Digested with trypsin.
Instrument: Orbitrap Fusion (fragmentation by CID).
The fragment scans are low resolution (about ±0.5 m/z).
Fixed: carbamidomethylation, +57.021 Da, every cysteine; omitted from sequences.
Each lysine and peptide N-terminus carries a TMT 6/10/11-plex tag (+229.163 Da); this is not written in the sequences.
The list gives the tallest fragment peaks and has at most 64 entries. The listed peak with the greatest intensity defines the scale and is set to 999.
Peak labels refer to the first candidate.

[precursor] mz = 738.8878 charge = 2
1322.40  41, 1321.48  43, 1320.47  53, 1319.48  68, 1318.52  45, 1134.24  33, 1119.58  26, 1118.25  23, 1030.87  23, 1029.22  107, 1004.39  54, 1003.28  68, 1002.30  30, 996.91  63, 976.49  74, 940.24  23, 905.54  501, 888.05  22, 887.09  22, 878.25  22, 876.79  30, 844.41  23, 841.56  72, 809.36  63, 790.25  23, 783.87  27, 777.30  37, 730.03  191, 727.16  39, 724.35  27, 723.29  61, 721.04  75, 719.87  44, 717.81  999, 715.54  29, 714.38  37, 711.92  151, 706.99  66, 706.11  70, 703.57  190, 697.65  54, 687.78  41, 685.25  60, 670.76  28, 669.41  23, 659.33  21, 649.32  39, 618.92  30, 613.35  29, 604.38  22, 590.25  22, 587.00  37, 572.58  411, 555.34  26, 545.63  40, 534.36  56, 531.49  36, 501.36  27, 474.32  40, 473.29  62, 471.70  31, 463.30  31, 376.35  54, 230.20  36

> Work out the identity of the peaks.
501.36 = y4; 572.58 = y5; 590.25 = b3; 905.54 = b6; 976.49 = b7; 555.34 = y5-NH3; 669.41 = y6-H2O; 659.33 = b4-H2O; 649.32 = a4; 730.03 = precursor-H2O^2+

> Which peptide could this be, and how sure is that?
- LCSSLDAPQTR [0.95]

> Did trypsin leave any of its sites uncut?
No missed cleavages.

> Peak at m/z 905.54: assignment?
m/z 905.54 is due to b6, that is, the first 6 residues (LCSSLD), charge 1+.

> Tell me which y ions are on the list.
y4 and y5.

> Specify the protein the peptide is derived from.
Netrin receptor UNC5C (UNC5C, O95185), residues 852 to 862.